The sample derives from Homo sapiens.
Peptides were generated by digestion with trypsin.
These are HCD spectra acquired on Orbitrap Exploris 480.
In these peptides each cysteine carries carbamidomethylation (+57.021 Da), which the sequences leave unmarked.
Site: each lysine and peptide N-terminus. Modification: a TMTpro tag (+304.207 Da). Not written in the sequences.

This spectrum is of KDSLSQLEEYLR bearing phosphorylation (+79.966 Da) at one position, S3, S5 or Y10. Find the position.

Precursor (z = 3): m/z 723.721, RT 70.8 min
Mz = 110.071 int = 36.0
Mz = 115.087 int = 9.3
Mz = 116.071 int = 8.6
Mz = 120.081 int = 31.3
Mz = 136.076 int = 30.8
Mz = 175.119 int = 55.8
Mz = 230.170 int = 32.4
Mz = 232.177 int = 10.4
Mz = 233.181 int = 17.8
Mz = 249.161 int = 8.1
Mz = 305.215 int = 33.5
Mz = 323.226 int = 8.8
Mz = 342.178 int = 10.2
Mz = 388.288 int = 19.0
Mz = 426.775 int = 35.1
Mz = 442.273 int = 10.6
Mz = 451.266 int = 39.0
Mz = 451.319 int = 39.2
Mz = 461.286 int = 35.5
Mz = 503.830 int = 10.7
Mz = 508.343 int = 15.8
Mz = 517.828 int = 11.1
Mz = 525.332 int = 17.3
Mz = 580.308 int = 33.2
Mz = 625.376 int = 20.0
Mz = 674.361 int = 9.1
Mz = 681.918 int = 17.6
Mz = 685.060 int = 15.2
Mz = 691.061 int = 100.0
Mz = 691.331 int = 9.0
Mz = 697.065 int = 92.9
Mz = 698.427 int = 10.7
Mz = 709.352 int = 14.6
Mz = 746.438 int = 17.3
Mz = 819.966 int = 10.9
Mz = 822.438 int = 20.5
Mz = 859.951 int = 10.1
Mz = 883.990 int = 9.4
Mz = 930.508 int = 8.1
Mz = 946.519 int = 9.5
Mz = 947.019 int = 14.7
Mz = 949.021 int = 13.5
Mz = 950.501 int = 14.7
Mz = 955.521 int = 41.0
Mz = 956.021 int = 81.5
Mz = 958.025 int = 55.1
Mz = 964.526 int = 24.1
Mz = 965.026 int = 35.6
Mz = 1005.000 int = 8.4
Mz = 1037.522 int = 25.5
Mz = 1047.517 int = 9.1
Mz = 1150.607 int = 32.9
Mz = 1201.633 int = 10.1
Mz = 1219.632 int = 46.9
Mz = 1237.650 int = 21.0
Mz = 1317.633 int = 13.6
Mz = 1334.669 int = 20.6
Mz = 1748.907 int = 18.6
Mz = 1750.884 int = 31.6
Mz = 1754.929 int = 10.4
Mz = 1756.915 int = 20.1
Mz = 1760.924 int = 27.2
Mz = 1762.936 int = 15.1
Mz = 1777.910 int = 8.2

Answer: S3 (KDS[+79.9663]LSQLEEYLR). Judged by y8 at 1037.522 and y9 at 1150.607, the fit is to S3 and not to S5. Putting the modification on S3 matches y3 at 451.266, y4 at 580.308 and y9 at 1150.607; putting it on Y10 does not.

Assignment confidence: firm
What each peak is: {"y1": 175.119, "y3": 451.266, "y4": 580.308, "y5": 709.352, "y6": 822.438, "y7": 950.501, "y8": 1037.522, "y9": 1150.607, "b2++": 426.775, "b6++": 674.361, "b9++": 859.951, "y10-H3PO4": 1219.632, "y11-H3PO4": 1334.669, "b3-H3PO4++": 461.286, "b4-H3PO4++": 517.828, "b5-H2O": 1201.633, "b6-H3PO4++": 625.376, "b7-H3PO4++": 681.918, "b8-H3PO4++": 746.438, "b11-H3PO4++": 949.021, "p-H3PO4+++": 691.061, "immonium Y": 136.076, "whole tag": 305.215}